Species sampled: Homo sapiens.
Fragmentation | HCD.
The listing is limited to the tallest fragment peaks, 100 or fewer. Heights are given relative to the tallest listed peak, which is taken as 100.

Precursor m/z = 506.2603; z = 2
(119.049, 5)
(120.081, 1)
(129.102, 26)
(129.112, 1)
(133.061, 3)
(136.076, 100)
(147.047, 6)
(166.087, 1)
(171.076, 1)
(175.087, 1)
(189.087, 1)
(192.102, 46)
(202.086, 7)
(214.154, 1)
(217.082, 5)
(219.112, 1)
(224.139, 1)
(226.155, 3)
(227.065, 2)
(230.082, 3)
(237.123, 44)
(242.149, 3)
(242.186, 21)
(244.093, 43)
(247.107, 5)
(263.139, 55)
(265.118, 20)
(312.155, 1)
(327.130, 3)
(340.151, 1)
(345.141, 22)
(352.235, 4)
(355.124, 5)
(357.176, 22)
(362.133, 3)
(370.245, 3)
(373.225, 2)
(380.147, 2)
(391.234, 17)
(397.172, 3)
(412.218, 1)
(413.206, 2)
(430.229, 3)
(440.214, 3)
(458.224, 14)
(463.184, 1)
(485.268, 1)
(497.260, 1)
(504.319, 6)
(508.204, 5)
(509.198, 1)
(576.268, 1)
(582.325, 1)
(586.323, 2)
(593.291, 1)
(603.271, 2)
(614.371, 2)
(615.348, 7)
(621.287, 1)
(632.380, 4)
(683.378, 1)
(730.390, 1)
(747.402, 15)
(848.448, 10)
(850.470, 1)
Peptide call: YTDQLKPF, secure
Calculated monoisotopic mass: 1010.5073 Da; Backbone bonds with an ion: 7 of 7; Protein match: Glypican-6 (GPC6, Q9Y625); Position in protein: 193-200; Residues whose order the peaks leave open: none
Peak annotations:
| m/z | ion |
|---|---|
| 120.08 | imm F |
| 136.08 | imm Y |
| 166.09 | y1 |
| 189.09 | internal TD-CO |
| 214.15 | internal QL-CO |
| 217.08 | internal TD |
| 226.16 | internal KP |
| 237.12 | a2 |
| 242.15 | internal QL |
| 242.19 | internal LK |
| 244.09 | internal DQ |
| 247.11 | b2-H2O |
| 263.14 | y2 |
| 265.12 | b2 |
| 327.13 | internal TDQ-H2O |
| 345.14 | internal TDQ |
| 357.18 | internal DQL |
| 362.13 | b3-H2O |
| 370.25 | internal QLK |
| 373.23 | y3-H2O |
| 380.15 | b3 |
| 391.23 | y3 |
| 458.22 | internal TDQL |
| 497.26 | p-H2O++ |
| 504.32 | y4 |
| 508.20 | b4 |
| 593.29 | a5 |
| 603.27 | b5-H2O |
| 615.35 | y5-NH3 |
| 621.29 | b5 |
| 632.38 | y5 |
| 747.40 | y6 |
| 848.45 | y7 |